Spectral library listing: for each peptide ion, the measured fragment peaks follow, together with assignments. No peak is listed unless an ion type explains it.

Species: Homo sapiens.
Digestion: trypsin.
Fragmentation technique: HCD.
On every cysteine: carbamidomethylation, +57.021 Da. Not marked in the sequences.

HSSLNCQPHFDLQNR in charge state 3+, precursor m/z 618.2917
197.103	0.077 <a2>
207.087	0.037 <b2-H2O>
207.124	0.081 <int(PH-CO)>
225.098	0.414 <b2>
235.118	0.115 <int(PH)>
275.081	0.035 <int(NC)>
289.096	0.067 <int(CQ)>
289.160	0.032 <y2>
350.148	0.072 <b6^2+>
403.137	0.029 <int(NCQ)>
417.220	0.035 <y3>
425.215	0.084 <b4>
465.231	0.113 <y7^2+>
513.760	0.274 <y8^2+>
522.229	0.036 <b5-NH3>
522.722	0.031 <b9-NH3^2+>
530.304	0.360 <y4>
531.232	0.064 <b9^2+>
539.257	0.162 <b5>
612.284	0.657 <precursor-H2O^3+>
612.617	0.941 <precursor-NH3^3+>
645.331	0.288 <y5>
653.276	0.032 <b11-H2O^2+>
657.805	0.027 <y10^2+>
662.280	0.104 <b11^2+>
699.290	0.091 <b6>
714.824	0.117 <y11^2+>
738.362	0.027 <int(PHFDLQ)>
792.399	0.604 <y6>
809.339	0.079 <b7-H2O>
814.882	0.330 <y13^2+>
815.382	0.364 <y13^2+ iso1>
827.348	0.172 <b7>
849.391	0.095 <y14-H2O^2+>
858.395	0.442 <y14^2+>
924.399	0.032 <b8>
929.461	0.260 <y7>
1009.480	0.038 <y8-NH3>
1026.511	1.000 <y8>
1137.542	0.030 <y9-NH3>
1428.638	0.033 <y11>
Confidence in the match: 0.99